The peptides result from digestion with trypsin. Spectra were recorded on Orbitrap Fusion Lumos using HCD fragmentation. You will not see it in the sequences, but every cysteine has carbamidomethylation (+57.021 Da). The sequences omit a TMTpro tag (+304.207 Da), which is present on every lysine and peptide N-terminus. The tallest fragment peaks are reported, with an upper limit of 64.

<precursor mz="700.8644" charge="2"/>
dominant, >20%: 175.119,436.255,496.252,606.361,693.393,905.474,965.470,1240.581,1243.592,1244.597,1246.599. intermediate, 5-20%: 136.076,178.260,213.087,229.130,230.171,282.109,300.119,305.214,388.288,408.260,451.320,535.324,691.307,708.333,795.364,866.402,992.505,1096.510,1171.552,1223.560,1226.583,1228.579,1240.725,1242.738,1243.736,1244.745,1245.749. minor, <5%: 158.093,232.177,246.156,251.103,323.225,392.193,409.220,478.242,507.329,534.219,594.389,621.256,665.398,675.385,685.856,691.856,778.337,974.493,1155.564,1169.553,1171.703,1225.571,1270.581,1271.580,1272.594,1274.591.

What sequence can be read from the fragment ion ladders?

The 2+ precursor at m/z 700.8644 corresponds to a neutral mass of 1399.714 Da.

Take water plus a proton (19.018) as the start and read the y series from the C-terminus:
y1 175.119: +156.101 = R
y2 246.156: +71.037 = A
y3 409.220: +163.064 = Y
y4 496.252: +87.032 = S
y6 708.333: +212.081 = perhaps D + P (order unknown)
y7 795.364: +87.031 = S
y8 866.402: +71.038 = A
y9 965.470: +99.068 = V
How far from the last y ion to MH+? 435.25 = M with the terminal +304.21

In the b series, reading runs from the N-terminus and begins at a proton (1.007):
b1 436.255: +435.248 = M with the terminal +304.21
b2 535.324: +99.069 = V
b3 606.361: +71.037 = A
b4 693.393: +87.032 = S
b6 905.474: +212.081 = perhaps D + P (order unknown)
b7 992.505: +87.031 = S
b8 1155.564: +163.059 = Y
Last b -> MH+ - H2O (whole peptide): 227.15 = perhaps A + R, or L/I + N, or Q + V (order unknown)

Reading, N- to C-terminus: MVAS<212.081>SYAR (unresolved stretches are given as masses).

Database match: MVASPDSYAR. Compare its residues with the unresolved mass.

PD accounts for the 212.081 gap (calc. 212.080).
Calculated mass 1399.709 Da; observed 1399.714 Da.

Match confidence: very strong
Peak labels: 136.076 is Imm-Y | 158.093 is y1-NH3 | 175.119 is y1 | 213.087 is internal PD | 229.130 is y2-NH3 | 246.156 is y2 | 251.103 is internal SY | 282.109 is internal SPD-H2O | 300.119 is internal SPD | 305.214 is cleaved tag | 392.193 is y3-NH3 | 408.260 is a1 | 409.220 is y3 | 436.255 is b1 | 478.242 is y4-H2O | 496.252 is y4 | 507.329 is a2 | 534.219 is internal PDSYA | 535.324 is b2 | 606.361 is b3 | 665.398 is a4 | 675.385 is b4-H2O | 691.307 is y6-NH3 | 691.856 is precursor-H2O++ | 693.393 is b4 | 708.333 is y6 | 778.337 is y7-NH3 | 795.364 is y7 | 866.402 is y8 | 905.474 is b6 | 965.470 is y9 | 974.493 is b7-H2O | 992.505 is b7 | 1155.564 is b8